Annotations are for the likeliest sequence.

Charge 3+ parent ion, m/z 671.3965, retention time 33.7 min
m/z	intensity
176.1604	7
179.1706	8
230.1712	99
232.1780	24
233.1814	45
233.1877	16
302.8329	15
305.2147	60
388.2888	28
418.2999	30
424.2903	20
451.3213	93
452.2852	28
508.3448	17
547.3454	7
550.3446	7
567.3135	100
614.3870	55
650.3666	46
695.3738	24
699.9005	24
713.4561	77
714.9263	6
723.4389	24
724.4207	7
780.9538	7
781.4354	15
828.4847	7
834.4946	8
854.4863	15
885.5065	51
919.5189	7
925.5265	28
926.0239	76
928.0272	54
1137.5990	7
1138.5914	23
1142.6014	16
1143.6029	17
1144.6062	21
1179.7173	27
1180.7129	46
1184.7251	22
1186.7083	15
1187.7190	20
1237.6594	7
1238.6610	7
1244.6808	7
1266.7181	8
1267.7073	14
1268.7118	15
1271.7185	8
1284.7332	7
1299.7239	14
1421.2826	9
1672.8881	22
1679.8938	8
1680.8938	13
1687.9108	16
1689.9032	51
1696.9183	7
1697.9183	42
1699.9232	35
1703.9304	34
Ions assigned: y1 = 451.32 | y2 = 614.39 | y3 = 713.46 | y4 = 828.48 | y5 = 885.51 | y7^2+ = 723.44 | y8^2+ = 780.95 | b1 = 452.29 | b2 = 567.31 | b3 = 695.37 | b6 = 1299.72 | b6^2+ = 650.37 | b7^2+ = 699.90 | b8^2+ = 781.44 | y7-17^2+ = 714.93 | a1 = 424.29 | cleaved tag = 305.21
Top candidate: (tmtpro)-FDQK(tmtpro)GDVYK(tmtpro) (99%)
PTMs: a TMTpro tag on the N-terminus, a TMTpro tag on K4 and a TMTpro tag on K9
Formula: C74[13C]21H149N15[15N]6O25
Monoisotopic mass: 2011.1560 Da
Mass error: +5.8 ppm
Intensity explained: 39%
Source protein: Lipoamide acyltransferase component of branched-chain alpha-keto acid dehydrogenase complex, mitochondrial (Dbt, P53395)
Residues: 432-440
Taxon: Mus musculus
Order not fixed by the main ion series: none

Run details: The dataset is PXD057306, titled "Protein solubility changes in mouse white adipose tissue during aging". The material is from Mus musculus. The sample: run type: fraction series; material: white adipose tissue; fraction: basic pH reverse phase fraction 34. The proteins underwent trypsin digestion. The peptide ions were fragmented by HCD; the mass spectrometer was Q Exactive HF.